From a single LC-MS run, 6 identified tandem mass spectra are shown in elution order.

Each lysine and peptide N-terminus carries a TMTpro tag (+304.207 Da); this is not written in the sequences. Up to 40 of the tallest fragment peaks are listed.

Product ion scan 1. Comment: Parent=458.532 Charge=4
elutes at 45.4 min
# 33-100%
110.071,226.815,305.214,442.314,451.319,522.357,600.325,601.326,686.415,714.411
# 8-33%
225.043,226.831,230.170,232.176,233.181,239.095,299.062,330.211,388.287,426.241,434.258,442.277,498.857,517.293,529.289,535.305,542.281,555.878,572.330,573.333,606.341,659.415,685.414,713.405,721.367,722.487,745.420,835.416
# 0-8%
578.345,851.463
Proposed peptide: ETADNLKK (secure)
Observed mass: 1830.099 Da
Fragment assignments: 451.32 = y1, 442.31 = y2++, 498.86 = y3++, 555.88 = y4++, 434.26 = b1, 535.31 = b2, 606.34 = b3, 721.37 = b4, 835.42 = b5, 517.29 = b2-H2O, 578.35 = a3, 305.21 = intact tag

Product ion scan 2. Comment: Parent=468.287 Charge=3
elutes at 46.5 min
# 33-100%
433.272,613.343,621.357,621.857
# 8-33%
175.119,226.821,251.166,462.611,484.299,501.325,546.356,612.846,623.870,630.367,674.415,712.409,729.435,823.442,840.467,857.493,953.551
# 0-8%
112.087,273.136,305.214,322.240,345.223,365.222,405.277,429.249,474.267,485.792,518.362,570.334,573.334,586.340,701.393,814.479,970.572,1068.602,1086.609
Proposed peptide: QIQVEGLRR (secure)
Observed mass: 1401.839 Da
Fragment assignments: 175.12 = y1, 501.33 = y4, 251.17 = y4++, 630.37 = y5, 729.44 = y6, 365.22 = y6++, 857.49 = y7, 429.25 = y7++, 970.57 = y8, 485.79 = y8++, 433.27 = b1, 546.36 = b2, 674.42 = b3, 484.30 = y4-NH3, 613.34 = y5-NH3, 712.41 = y6-NH3, 840.47 = y7-NH3, 953.55 = y8-NH3, 405.28 = a1, 518.36 = a2, 462.61 = precursor-NH3+++, 112.09 = imm R-NH3, 305.21 = intact tag

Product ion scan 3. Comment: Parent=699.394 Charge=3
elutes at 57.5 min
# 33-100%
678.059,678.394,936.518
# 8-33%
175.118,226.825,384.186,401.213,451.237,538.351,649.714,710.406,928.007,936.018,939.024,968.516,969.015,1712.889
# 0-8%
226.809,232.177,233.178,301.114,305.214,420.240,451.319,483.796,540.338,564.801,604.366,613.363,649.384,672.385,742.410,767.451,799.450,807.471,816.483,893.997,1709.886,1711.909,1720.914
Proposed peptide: DNKLQM[Oxidation]ELVPER (probable)
Observed mass: 2095.160 Da
Fragment assignments: 175.12 = y1, 401.21 = y3, 613.36 = y5, 742.41 = y6, 420.24 = b1, 483.80 = b3++, 540.34 = b4++, 604.37 = b5++, 384.19 = y3-NH3, 678.06 = precursor-CH4SO+++, 305.21 = intact tag, 678.39 = precursor-CH4SO+++ isotope

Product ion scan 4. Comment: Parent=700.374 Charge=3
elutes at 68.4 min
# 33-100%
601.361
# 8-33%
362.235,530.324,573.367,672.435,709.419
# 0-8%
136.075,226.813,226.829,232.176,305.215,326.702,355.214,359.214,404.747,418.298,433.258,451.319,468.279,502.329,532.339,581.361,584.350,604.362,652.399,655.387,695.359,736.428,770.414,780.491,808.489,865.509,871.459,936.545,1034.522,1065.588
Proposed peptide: YIAGVGAEYTDAPALQR (secure)
Observed mass: 2098.100 Da
Fragment assignments: 584.35 = y5, 655.39 = y6, 770.41 = y7, 871.46 = y8, 1034.52 = y9, 468.28 = b1, 581.36 = b2, 652.40 = b3, 709.42 = b4, 808.49 = b5, 865.51 = b6, 936.55 = b7, 1065.59 = b8, 780.49 = a5, 136.08 = imm Y, 305.22 = intact tag

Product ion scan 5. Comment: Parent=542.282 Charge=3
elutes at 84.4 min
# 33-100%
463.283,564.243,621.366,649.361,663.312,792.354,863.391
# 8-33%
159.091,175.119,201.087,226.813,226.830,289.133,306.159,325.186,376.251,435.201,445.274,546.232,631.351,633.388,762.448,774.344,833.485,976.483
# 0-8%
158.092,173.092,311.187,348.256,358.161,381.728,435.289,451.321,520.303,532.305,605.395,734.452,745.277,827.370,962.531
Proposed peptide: ASWLAEVEEMR (secure)
Observed mass: 1623.824 Da
Fragment assignments: 175.12 = y1, 306.16 = y2, 435.20 = y3, 564.24 = y4, 663.31 = y5, 792.35 = y6, 863.39 = y7, 976.48 = y8, 376.25 = b1, 463.28 = b2, 649.36 = b3, 762.45 = b4, 833.49 = b5, 962.53 = b6, 158.09 = y1-NH3, 289.13 = y2-NH3, 546.23 = y4-H2O, 774.34 = y6-H2O, 445.27 = b2-H2O, 631.35 = b3-H2O, 348.26 = a1, 435.29 = a2, 621.37 = a3, 734.45 = a4, 173.09 = internal AE-CO, 201.09 = internal AE, 358.16 = internal EVE, 159.09 = imm W

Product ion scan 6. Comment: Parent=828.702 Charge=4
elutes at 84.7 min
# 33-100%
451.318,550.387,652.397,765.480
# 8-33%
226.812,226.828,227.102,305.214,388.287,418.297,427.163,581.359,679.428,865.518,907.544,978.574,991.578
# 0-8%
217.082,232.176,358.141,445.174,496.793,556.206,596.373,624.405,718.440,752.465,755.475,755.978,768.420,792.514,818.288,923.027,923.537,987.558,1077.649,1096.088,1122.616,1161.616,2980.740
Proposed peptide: IYALPEMSEEDGYKVADLEVK (secure)
Observed mass: 3310.779 Da
Fragment assignments: 451.32 = y1, 550.39 = y2, 679.43 = y3, 792.51 = y4, 907.54 = y5, 978.57 = y6, 1077.65 = y7, 755.48 = y8++, 865.52 = y10++, 923.03 = y11++, 987.56 = y12++, 418.30 = b1, 581.36 = b2, 652.40 = b3, 765.48 = b4, 991.58 = b6, 1122.62 = b7, 624.41 = a3, 217.08 = internal SE, 227.10 = internal PE, 358.14 = internal PEM, 445.17 = internal PEMS, 596.37 = internal YK, 718.44 = internal KVAD, 752.47 = internal GYKV, 768.42 = internal DGYK, 305.21 = intact tag, 755.98 = y8++ isotope, 923.54 = y11++ isotope

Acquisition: Digestion was done with trypsin. Instrument = Orbitrap Fusion Lumos.